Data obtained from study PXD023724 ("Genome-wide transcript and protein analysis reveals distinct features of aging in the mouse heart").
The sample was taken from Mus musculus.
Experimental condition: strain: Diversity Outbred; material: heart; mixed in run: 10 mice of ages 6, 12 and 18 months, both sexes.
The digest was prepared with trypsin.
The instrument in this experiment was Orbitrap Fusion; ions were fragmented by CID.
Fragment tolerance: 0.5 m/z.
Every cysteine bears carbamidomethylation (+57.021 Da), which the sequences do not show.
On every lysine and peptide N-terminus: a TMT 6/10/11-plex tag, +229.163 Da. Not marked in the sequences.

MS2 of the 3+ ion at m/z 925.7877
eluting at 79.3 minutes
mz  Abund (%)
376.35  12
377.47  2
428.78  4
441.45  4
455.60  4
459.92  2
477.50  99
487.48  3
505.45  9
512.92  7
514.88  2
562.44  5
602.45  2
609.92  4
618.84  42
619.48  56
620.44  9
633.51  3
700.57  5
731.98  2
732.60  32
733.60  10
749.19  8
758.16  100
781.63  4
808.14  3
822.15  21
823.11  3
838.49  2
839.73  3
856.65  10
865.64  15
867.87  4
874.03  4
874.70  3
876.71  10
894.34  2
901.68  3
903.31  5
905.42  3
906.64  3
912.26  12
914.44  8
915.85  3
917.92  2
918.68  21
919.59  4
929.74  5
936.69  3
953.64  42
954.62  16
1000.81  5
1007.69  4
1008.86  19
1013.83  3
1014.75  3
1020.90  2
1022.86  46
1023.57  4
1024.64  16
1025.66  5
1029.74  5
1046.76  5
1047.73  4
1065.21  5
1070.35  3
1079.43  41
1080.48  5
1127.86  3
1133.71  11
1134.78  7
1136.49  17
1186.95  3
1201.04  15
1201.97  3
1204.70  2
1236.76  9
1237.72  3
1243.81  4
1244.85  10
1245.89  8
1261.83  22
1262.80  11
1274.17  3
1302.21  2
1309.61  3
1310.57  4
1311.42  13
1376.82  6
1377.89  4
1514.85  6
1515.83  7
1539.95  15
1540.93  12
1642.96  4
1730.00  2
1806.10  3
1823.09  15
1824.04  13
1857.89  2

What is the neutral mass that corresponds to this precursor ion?
The neutral mass is 2774.341 Da, from (m/z − 1.00728) × 3.

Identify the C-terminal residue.
Lysine, symbol K.

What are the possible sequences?
RYTMGDAPDYDQSQWLNEK
Assignment confidence: almost certain

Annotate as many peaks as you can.
758.16 [b11^2]; 477.50 [b6^2]; 619.48 [y3]; 1022.86 [b15^2]; 953.64 [b6]; 618.84 [b9^2]; 1079.43 [b16^2]; 732.60 [y4]; 1261.83 [y8]; 822.15 [b12^2]; 918.68 [y5]; 1136.49 [b17^2]; 1024.64 [b7]; 954.62 [b6+i]; 1201.04 [b18^2]; 1539.95 [y10]; 1823.09 [y13]; 865.64 [b13^2]; 1824.04 [y13+i]; 912.26 [y13^2]; 1540.93 [y10+i]; 376.35 [y1]; 1262.80 [y8+i]; 1133.71 [y7]; 856.65 [b13-H2O^2]; 1244.85 [y8-NH3]; 733.60 [y4+i]; 876.71 [y12^2]; 1236.76 [b9]; 620.44 [y3+i]; 505.45 [y2]; 749.19 [b11-H2O^2]; 1245.89 [y8-NH3+i]; 1134.78 [y7+i]; 1515.83 [b11+i]; 512.92 [b7^2]; 1514.85 [b11]; 1376.82 [y9]; 1046.76 [y6]; 929.74 [b14^2]; 700.57 [b10^2]; 1029.74 [y6-NH3]; 1025.66 [b7+i]; 919.59 [y5+i]; 1047.73 [y6+i]; 1377.89 [y9+i]; 1642.96 [b12]; 1243.81 [y8-H2O]; 1007.69 [b7-NH3]; 781.63 [b4]; 487.48 [y2-H2O]; 936.69 [b6-NH3]; 1237.72 [b9+i]; 901.68 [y5-NH3]; 633.51 [b3-NH3]; 602.45 [y3-NH3]; 838.49 [b5]; 377.47 [y1+i]; 1857.89 [b14]; 1730.00 [b13]; 459.92 [y5^2]